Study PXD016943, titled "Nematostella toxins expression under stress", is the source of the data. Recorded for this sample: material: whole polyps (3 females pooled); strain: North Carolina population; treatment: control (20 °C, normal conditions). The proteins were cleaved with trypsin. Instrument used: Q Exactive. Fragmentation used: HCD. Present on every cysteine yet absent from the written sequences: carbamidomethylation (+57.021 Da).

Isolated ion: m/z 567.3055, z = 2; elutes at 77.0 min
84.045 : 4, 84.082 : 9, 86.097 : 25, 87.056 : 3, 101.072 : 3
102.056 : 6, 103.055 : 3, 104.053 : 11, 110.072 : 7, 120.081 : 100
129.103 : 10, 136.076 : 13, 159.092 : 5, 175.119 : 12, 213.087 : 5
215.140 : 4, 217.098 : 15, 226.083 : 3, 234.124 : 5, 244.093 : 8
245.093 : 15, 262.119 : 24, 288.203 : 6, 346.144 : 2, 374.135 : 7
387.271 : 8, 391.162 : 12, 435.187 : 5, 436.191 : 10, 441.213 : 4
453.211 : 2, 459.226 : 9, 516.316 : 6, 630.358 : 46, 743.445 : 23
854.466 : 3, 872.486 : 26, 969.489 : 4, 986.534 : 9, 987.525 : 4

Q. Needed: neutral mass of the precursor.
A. 1132.596 Da, where the mass equals 2 times (m/z − 1.00728).

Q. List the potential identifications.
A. FNEINEVIR
ID confidence: 99%

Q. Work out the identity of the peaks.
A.
m/z 175.119: y1
m/z 288.203: y2
m/z 387.271: y3
m/z 516.316: y4
m/z 630.358: y5
m/z 743.445: y6
m/z 872.486: y7
m/z 986.534: y8
m/z 262.119: b2
m/z 391.162: b3
m/z 245.093: b2-NH3
m/z 374.135: b3-NH3
m/z 234.124: a2
m/z 226.083: internal-NE-H2O
m/z 244.093: internal-NE
m/z 84.045: imm E-H2O
m/z 86.097: imm L/I
m/z 87.056: imm N
m/z 102.056: imm E
m/z 120.081: imm F